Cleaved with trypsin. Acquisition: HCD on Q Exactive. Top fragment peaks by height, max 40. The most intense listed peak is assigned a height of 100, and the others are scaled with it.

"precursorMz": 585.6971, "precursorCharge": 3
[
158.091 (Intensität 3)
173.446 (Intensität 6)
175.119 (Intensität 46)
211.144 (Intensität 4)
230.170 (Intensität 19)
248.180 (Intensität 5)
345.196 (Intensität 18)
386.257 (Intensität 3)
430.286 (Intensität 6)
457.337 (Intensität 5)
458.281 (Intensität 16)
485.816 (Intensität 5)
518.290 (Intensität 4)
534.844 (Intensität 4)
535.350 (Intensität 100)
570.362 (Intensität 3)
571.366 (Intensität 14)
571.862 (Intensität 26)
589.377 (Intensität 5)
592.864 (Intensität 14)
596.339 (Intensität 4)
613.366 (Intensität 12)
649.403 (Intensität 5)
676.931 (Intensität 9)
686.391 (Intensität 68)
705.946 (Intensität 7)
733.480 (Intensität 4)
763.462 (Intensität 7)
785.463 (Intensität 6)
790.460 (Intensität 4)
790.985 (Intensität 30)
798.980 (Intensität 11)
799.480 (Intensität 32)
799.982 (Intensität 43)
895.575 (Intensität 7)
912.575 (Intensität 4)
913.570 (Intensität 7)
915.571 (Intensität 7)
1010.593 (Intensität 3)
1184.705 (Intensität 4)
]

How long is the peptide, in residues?
11 residues.

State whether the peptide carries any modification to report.
Yep: a TMT 6/10/11-plex tag on the N-terminus, deamidation on N4 and a TMT 6/10/11-plex tag on K6.

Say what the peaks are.
158.091 = y1-NH3; 175.119 = y1; 211.144 = int(PL); 230.170 = intact tag; 345.196 = b1; 430.286 = a2; 457.337 = int(VK(tmt)); 458.281 = b2; 485.816 = y6^2; 535.350 = y7^2; 571.366 = b3; 571.862 = b6^2; 592.864 = y8^2; 596.339 = y5-NH3; 613.366 = y5; 649.403 = y9^2; 676.931 = b8^2; 686.391 = b4; 705.946 = y10^2; 733.480 = b9^2; 785.463 = b5; 790.985 = b10^2

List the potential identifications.
- (tmt)-DIIN(deam)VK(tmt)PLIDR | 0.99

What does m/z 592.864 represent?
You are looking at y8^2 at m/z 592.864, which corresponds to the last 8 residues (NVKPLIDR), charge 2+.